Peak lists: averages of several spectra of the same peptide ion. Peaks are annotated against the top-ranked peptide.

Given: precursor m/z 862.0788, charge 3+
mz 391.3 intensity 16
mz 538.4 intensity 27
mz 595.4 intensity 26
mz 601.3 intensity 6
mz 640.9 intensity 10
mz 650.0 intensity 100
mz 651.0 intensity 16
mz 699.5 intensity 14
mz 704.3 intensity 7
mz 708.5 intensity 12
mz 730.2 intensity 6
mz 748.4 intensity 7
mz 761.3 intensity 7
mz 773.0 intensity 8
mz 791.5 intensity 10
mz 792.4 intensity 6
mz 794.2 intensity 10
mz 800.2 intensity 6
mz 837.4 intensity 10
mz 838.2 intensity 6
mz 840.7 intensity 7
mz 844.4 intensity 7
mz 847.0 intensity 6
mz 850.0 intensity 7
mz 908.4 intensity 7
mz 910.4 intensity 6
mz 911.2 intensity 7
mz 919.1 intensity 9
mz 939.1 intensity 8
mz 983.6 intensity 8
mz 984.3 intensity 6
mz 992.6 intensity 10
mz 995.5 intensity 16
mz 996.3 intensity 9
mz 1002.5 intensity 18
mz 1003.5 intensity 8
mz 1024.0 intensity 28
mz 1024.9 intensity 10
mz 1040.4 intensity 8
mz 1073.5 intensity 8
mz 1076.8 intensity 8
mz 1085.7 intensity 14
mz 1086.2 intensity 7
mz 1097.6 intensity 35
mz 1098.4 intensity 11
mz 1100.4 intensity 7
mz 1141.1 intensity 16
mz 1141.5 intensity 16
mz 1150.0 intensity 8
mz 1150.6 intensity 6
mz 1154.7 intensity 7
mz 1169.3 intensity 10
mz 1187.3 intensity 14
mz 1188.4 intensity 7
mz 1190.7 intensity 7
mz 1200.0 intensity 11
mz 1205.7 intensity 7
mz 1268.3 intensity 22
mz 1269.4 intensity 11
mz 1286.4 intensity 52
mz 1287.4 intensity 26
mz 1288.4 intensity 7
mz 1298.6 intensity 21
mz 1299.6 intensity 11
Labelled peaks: 391.3 [y3 +SER]; 538.4 [y4 +F]; 595.4 [y5 +G]; 708.5 [y6 +L]; 1002.5 [y8 +FM[Oxidation]]; 1073.5 [y9 +A]; 1298.6 [y12 +PGA]; 650.0 [y12^2]; 699.5 [y13^2 +V]; 773.0 [y14^2 +F]; 919.1 [y16^2 +YE]; 992.6 [y17^2 +F]; 1085.7 [y18^2 +W]; 1150.0 [y19^2 +E]; 1200.0 [y20^2 +V]; 748.4 [b6]; 1040.4 [b8 +YE]; 1286.4 [b10 +FV]; 939.1 [b16^2]; 995.5 [b17^2 +L]; 1024.0 [b18^2 +G]; 1097.6 [b19^2 +F]; 1205.7 [b21^2 +SE]; 640.9 [y12-18^2]; 837.4 [y15^2 or y7-18]; 1141.1 [b20^2 or y19-18^2]; 1003.5 [y8 isotope]; 1287.4 [b10 isotope]; 1299.6 [y12 isotope]
Suggested sequence: SVVEWFYEFVPGAAFM[Oxidation]LGFSER (0.99)
Modified residues: oxidation on M16
Molecular formula: C124H170N26O33S
Calculated monoisotopic mass: 2583.2144 Da
Matched intensity: 64%
Protein match: Vitellogenin-2 (VTG2, P02845)

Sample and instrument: The sample was sourced from Gallus gallus. The data were collected using CID fragmentation. Expect fragment mass errors of up to 0.5 m/z.